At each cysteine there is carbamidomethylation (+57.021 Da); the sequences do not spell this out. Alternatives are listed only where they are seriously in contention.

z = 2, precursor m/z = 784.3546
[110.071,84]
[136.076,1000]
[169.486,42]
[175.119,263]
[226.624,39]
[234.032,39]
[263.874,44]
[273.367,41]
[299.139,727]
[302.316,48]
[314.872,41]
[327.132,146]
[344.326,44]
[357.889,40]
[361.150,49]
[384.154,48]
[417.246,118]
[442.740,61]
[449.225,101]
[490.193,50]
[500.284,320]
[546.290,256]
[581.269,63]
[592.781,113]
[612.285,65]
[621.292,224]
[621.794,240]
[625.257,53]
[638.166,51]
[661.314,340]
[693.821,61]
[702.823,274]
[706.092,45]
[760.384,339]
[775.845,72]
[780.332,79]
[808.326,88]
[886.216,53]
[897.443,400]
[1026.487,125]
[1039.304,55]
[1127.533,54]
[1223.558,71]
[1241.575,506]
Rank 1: YYGGTEHVDELER
How sure: 0.99
Modified residues: none; Formula: C68H98N18O25; Theoretical neutral mass: 1566.6951 Da; Error: -0.3 ppm; Explained intensity: 83%; Observed mass: 1566.695 Da; Order not fixed by the main ion series: L11-E12
Assignments: 175.119 [y1]; 417.246 [y3]; 546.290 [y4]; 661.314 [y5]; 760.384 [y6]; 897.443 [y7]; 449.225 [y7(2+)]; 1026.487 [y8]; 1127.533 [y9]; 592.781 [y10(2+)]; 1241.575 [y11]; 621.292 [y11(2+)]; 702.823 [y12(2+)]; 327.132 [b2]; 384.154 [b3]; 808.326 [b7]; 1223.558 [y11-18]; 612.285 [y11-18(2+)]; 693.821 [y12-18(2+)]; 299.139 [a2]; 780.332 [a7]; 775.845 [prec-17(2+)]; 110.071 [imm(H)]; 136.076 [imm(Y)]; 621.794 [y11(2+) iso1]

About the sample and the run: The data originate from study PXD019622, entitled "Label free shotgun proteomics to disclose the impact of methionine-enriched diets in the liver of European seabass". Material from Dicentrarchus labrax was analysed. Liver protein extracted in urea/thiourea/CHAPS, 2-D cleanup, SP3 preparation, Trypsin/LysC digestion; nanoLC on 50 cm C18 EASY-Spray column coupled to Q Exactive, positive DDA top-10 HCD; TOP3 precursor-intensity label-free quantification. Conditions of this sample: material: liver; time: 85 days of feeding. Protein digestion was performed with trypsin. Instrument of acquisition: Q Exactive.